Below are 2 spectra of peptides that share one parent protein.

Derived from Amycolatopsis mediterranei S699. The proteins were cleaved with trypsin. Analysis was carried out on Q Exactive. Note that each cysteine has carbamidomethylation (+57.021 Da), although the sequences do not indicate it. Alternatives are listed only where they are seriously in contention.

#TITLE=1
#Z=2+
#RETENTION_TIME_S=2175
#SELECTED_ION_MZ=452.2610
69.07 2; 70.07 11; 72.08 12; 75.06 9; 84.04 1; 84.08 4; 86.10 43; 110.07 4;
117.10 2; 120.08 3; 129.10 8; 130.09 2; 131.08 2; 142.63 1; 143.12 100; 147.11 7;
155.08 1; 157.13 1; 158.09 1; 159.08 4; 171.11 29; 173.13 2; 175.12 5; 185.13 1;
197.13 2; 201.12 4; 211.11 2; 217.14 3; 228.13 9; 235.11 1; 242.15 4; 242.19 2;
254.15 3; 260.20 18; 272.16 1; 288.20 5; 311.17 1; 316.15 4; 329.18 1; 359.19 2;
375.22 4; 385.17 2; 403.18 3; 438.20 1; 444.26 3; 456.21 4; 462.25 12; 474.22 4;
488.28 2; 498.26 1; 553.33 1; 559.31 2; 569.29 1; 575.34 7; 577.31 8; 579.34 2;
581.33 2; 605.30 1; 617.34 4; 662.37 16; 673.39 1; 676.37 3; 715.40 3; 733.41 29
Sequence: GIASISDLK [almost certain]
Annotated peaks: 84.08 (immonium K-NH3), 86.10 (immonium L/I), 129.10 (y1-H2O), 130.09 (y1-NH3), 131.08 (int AS-CO), 143.12 (a2), 147.11 (y1), 157.13 (int IA-CO), 159.08 (int AS), 171.11 (b2), 173.13 (int SI-CO), 185.13 (int IA), 201.12 (int SI), 242.15 (b3), 242.19 (y2-H2O), 254.15 (int IAS-H2O), 260.20 (y2), 272.16 (int IAS), 311.17 (b4-H2O), 316.15 (int ISD), 329.18 (b4), 359.19 (int ASIS), 375.22 (y3), 403.18 (int SISD), 462.25 (y4), 575.34 (y5), 662.37 (y6), 715.40 (y7-H2O), 733.41 (y7)

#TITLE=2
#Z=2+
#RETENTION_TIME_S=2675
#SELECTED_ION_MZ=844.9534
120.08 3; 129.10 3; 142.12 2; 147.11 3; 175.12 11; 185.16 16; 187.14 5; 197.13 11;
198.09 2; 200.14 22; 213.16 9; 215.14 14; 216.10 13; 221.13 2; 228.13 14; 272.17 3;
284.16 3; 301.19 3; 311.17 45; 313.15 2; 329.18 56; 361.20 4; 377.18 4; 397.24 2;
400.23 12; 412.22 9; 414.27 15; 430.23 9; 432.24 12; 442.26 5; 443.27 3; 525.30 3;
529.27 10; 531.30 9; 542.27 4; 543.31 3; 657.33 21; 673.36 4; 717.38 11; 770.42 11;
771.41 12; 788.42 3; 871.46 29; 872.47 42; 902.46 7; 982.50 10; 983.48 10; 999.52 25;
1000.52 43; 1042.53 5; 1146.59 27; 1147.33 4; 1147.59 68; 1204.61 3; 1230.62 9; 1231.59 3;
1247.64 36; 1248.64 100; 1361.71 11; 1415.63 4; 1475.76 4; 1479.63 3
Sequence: LTNITFQTIQEAGPR [almost certain]
Annotated peaks: 120.08 (immonium F), 175.12 (y1), 187.14 (a2), 197.13 (b2-H2O), 198.09 (int TN-H2O), 200.14 (int NI-CO), 215.14 (b2), 216.10 (int TN), 228.13 (int NI), 272.17 (y2), 301.19 (a3), 311.17 (b3-H2O), 329.18 (b3), 377.18 (int TFQ), 400.23 (y4), 414.27 (a4), 430.23 (int TNIT), 442.26 (b4), 525.30 (b5-H2O), 529.27 (y5), 543.31 (b5), 657.33 (y6), 673.36 (b6-NH3), 770.42 (y7), 788.42 (y14^2+), 871.46 (y8), 902.46 (b8-NH3), 982.50 (y9-NH3), 999.52 (y9), 1146.59 (y10), 1230.62 (y11-NH3), 1247.64 (y11)

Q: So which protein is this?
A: Glycine/betaine ABC transporter periplasmic protein (RAM_02250, A0A9R0NQU1).

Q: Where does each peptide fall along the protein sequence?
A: GIASISDLK (155-163), LTNITFQTIQEAGPR (192-206).

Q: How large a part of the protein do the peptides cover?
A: Of the 306 residues in the protein, the peptides cover 24, or 8%.